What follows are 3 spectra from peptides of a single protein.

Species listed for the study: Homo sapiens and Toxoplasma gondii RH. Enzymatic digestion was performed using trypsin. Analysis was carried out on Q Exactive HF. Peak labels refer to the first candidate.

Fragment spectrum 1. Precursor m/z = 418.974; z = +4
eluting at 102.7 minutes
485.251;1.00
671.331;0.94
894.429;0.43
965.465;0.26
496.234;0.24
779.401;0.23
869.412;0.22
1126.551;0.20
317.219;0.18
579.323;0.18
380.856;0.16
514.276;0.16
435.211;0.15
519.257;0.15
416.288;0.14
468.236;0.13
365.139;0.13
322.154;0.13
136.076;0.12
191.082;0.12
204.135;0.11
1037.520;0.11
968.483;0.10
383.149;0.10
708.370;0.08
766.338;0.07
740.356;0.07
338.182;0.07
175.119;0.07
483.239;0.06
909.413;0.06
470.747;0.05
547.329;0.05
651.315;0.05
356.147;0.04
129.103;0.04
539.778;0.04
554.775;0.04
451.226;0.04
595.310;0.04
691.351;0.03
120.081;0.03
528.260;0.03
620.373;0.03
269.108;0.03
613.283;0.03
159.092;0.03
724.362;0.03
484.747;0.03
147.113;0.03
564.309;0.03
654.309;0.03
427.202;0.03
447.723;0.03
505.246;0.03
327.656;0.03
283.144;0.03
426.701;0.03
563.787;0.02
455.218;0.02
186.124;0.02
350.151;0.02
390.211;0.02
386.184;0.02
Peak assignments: y1 147.11, y2 204.14, y3 317.22, y4 416.29, y5 547.33, b4 514.28, b7 869.41, b7++ 435.21, b8 968.48, b8++ 484.75, b9++ 528.26, b10 1126.55, b10++ 563.79, y1-H2O 129.10, y2-H2O 186.12, b7-NH3++ 426.70, b9-H2O 1037.52, b9-H2O++ 519.26, b10-H2O++ 554.78, int PEE 356.15, int TFH 386.18, int PEEV 455.22, int TFHP 483.24, int PEEVSA 613.28, imm. F 120.08, b7-NH3++ 13C 427.20
Putative peptide: KTFHPEEVSAMVLGK
Assignment confidence: very high, 99%

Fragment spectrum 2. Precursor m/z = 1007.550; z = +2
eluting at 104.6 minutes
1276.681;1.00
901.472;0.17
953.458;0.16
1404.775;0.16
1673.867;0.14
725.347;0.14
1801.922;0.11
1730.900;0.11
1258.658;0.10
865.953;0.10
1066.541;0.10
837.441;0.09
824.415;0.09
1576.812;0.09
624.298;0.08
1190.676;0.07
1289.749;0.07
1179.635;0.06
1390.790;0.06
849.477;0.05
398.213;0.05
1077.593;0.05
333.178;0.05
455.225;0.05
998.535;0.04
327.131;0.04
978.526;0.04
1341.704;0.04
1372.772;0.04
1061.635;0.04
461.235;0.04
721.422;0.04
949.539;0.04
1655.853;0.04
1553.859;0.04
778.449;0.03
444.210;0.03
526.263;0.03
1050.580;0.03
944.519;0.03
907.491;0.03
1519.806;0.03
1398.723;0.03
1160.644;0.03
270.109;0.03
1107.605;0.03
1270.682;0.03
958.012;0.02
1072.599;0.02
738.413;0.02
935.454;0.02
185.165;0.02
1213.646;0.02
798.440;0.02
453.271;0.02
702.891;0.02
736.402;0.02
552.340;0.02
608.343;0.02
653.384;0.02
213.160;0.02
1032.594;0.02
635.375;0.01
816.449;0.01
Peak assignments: y3 333.18, y4 461.24, y5 624.30, y6 725.35, y7 824.42, y8 953.46, y9 1066.54, y10 1179.64, y11 1276.68, y12 1404.78, y12++ 702.89, y13 1519.81, y14 1576.81, y15 1673.87, y15++ 837.44, y16 1730.90, y16++ 865.95, y17 1801.92, y17++ 901.47, y18++ 958.01, b2 213.16, b8 738.41, b11 1061.64, b12 1190.68, b13 1289.75, b14 1390.79, b15 1553.86, y4-NH3 444.21, y8-H2O 935.45, y11-H2O 1258.66, y15-H2O 1655.85, b14-H2O 1372.77, a2 185.17, p-H2O++ 998.54, int PGD 270.11, int GPGD 327.13, int PLIE 453.27, int PLIEV 552.34, int PGDKPL 608.34, int PLIEVT 653.38
Putative peptide: VIAGPGDKPLIEVTYQGEK
Assignment confidence: very high, 99%

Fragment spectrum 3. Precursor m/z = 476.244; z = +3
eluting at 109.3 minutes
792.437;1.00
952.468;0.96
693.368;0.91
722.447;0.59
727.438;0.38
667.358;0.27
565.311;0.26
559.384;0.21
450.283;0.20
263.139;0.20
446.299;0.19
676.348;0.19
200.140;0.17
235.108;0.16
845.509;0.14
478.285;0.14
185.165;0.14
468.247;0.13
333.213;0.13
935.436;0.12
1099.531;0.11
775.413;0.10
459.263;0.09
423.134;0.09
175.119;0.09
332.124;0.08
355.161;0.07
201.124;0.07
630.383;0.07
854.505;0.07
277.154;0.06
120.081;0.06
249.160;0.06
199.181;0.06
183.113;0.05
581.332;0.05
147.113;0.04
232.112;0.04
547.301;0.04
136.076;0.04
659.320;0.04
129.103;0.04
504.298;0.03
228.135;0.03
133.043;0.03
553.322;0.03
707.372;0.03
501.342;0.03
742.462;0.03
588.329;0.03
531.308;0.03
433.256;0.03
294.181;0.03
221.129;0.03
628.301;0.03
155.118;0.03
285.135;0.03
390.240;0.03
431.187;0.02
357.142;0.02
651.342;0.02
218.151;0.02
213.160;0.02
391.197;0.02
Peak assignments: y1 175.12, y3 450.28, y4 565.31, y5 693.37, y6 792.44, y7 952.47, y8 1099.53, b2 213.16, y3-NH3 433.26, y4-H2O 547.30, y5-NH3 676.35, y6-NH3 775.41, y7-NH3 935.44, a2 185.17, int DFC(+57.02) 423.13, imm. F 120.08, imm. C(cam) 133.04
Putative peptide: LVDFC(+57.02)VQDFKR
Assignment confidence: very high, 99%
Probable co-eluting peptide: NLYIISVK, 2+, precursor 475.29. Ions: y1 147.11, b2 228.14, y3 333.21, b3 391.20, y4 446.30, y5 559.38, y6 722.45

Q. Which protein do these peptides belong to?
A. Heat shock protein 70, putative (BN1205_021100, A0A0F7V4M1, Toxoplasma gondii).

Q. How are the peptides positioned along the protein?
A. VIAGPGDKPLIEVTYQGEK (94-112), KTFHPEEVSAMVLGK (113-127), LVDFCVQDFKR (238-248).

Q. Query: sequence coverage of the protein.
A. Sequence coverage is 7% (45 of 667 residues).